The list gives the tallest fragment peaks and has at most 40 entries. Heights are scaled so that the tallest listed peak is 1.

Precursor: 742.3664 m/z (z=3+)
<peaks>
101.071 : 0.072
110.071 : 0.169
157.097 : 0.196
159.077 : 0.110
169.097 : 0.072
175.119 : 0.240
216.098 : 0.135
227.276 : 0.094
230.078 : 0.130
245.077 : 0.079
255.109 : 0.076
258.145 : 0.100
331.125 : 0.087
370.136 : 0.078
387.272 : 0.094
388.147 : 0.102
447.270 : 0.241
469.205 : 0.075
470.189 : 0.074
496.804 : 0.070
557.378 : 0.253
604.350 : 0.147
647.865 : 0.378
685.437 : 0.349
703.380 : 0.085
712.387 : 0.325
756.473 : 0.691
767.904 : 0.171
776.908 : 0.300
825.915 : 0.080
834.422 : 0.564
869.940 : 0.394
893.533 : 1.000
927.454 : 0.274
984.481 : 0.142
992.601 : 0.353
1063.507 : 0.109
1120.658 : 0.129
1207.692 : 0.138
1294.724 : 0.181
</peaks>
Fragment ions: 175.119 = y(1) +R, 387.272 = y(3) +VI, 557.378 = y(5) +GL, 685.437 = y(6) +Q, 756.473 = y(7) +A, 893.533 = y(8) +H, 447.270 = y(8)++, 992.601 = y(9) +V, 496.804 = y(9)++, 1120.658 = y(10) +Q, 1207.692 = y(11) +S, 604.350 = y(11)++, 1294.724 = y(12) +S, 647.865 = y(12)++, 712.387 = y(13)++ +E, 776.908 = y(14)++ +E, 834.422 = y(15)++ +D, 869.940 = y(16)++ +A, 927.454 = y(17)++ +D, 984.481 = y(18)++ +N, 1063.507 = y(20)++ +GT, 157.097 = b(2) +VG, 258.145 = b(3) +T, 703.380 = y(13)-H2O++, 767.904 = y(14)-H2O++, 825.915 = y(15)-NH3++, 469.205 = b(5)-H2O, 470.189 = b(5)-NH3, 159.077 = internal GT, 216.098 = internal TN, 230.078 = internal ND, 245.077 = internal DE, 331.125 = internal TND, 388.147 = internal GTND, 101.071 = Q immonium, 110.071 = H immonium
Suggested sequence: VGTNDADEESSQVHAQGLVIR
Certainty: secure
Molecular formula: C91H149N29O36; Calculated monoisotopic mass: 2224.0720 Da; Error: +2.4 ppm; Explained intensity: 96%; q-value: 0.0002; Peptide ends: one end was not made by the enzyme

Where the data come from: Digestion protease: trypsin. Fragmented using HCD.